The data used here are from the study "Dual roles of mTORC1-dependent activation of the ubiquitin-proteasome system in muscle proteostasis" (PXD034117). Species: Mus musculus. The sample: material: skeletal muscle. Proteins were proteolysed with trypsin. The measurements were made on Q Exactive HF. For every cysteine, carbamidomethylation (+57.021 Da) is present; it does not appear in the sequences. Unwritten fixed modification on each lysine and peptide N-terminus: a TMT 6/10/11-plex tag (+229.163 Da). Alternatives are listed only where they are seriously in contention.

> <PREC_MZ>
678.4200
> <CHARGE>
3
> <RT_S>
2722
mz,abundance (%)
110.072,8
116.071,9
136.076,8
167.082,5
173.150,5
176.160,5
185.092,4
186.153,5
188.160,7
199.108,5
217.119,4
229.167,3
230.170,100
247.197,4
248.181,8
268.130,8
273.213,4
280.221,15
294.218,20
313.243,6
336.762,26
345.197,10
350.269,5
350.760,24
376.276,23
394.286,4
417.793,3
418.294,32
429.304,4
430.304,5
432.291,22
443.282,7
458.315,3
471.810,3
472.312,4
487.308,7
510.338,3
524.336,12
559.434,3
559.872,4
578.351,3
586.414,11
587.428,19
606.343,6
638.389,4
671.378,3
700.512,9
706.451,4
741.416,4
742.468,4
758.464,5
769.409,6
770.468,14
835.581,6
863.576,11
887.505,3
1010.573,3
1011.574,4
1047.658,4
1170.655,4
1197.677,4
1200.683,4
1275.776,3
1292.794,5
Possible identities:
#1 KLYPSVEKPSTP | 90%
Mods: only the fixed ones
Molecular formula: C86[13C]12H160N17[15N]3O25
Calculated monoisotopic mass: 2032.2177 Da
Bond coverage: 8 of 11
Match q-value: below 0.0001
From protein: Mitochondrial fission process protein 1 (Mtfp1, Q9CRB8)
Position in protein: 155-166
Species: Mus musculus
Order not shown by the fragments: P4-S5, K8-S10
Matched peaks: whole tag = 230.170; b2^2 = 350.760; b3^2 = 432.291; b1^2 = 294.218; b1 = 587.428; b5^2 = 524.336; b3 = 863.576; y1 = 116.071; b2 = 700.512; imm Y = 136.076; a3 = 835.581; y5 = 758.464; y2-H2O = 199.108; y9 = 1170.655; y2 = 217.119; b7^2 = 638.389; b5 = 1047.658; b7 = 1275.776; a1 = 559.434; y6 = 887.505; b4-H2O^2 = 471.810